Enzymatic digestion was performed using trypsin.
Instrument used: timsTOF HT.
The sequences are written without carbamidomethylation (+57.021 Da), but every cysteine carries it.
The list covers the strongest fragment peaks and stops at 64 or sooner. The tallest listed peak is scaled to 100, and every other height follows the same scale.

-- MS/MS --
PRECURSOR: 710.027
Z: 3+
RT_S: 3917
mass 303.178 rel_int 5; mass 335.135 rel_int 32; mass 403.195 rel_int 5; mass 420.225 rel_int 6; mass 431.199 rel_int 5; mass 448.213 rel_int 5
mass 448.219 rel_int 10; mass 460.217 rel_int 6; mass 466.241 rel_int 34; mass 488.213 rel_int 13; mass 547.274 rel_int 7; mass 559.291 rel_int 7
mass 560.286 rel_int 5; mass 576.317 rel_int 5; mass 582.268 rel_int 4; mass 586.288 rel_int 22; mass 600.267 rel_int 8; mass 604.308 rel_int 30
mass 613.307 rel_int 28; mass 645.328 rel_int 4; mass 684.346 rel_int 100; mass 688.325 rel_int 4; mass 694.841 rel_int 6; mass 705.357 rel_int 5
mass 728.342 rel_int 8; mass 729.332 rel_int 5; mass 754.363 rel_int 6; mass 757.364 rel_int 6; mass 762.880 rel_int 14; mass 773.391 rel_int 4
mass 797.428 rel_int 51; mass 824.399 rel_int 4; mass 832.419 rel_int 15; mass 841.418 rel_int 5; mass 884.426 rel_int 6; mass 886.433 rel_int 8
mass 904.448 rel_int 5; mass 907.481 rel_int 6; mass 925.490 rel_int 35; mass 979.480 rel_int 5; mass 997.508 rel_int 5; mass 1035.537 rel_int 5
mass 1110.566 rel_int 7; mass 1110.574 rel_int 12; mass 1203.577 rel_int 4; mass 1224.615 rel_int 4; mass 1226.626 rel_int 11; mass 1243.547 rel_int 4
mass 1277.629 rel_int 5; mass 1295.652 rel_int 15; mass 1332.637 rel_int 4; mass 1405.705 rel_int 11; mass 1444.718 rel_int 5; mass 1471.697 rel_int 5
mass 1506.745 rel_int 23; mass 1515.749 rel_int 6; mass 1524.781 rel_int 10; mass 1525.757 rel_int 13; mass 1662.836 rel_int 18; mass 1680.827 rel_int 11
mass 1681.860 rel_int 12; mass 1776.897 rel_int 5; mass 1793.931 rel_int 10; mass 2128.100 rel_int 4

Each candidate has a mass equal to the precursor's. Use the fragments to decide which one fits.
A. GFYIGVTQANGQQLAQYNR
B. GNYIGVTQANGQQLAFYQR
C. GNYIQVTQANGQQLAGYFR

Select B (GNYIGVTQANGQQLAFYQR). Matched b and y fragment ions: 1 for A, 20 for B and 8 for C.

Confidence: almost certain
Assignments:
m/z 303.178: y(2)
m/z 466.241: y(3)
m/z 613.307: y(4)
m/z 684.346: y(5)
m/z 797.428: y(6)
m/z 925.490: y(7)
m/z 1110.566: y(9)
m/z 1224.615: y(10)
m/z 1295.652: y(11)
m/z 762.880: y(13)(2+)
m/z 1793.931: y(16)
m/z 335.135: b(3)
m/z 448.219: b(4)
m/z 604.308: b(6)
m/z 705.357: b(7)
m/z 904.448: b(9)
m/z 1203.577: b(12)
m/z 1444.718: b(14)
m/z 1515.749: b(15)
m/z 1662.836: b(16)
m/z 547.274: y(9)-NH3(2+)
m/z 1506.745: y(13)-H2O
m/z 754.363: y(13)-NH3(2+)
m/z 832.419: y(15)-NH3(2+)
m/z 1776.897: y(16)-NH3
m/z 488.213: b(5)-NH3
m/z 688.325: b(7)-NH3
m/z 886.433: b(9)-H2O
m/z 420.225: a(4)
m/z 576.317: a(6)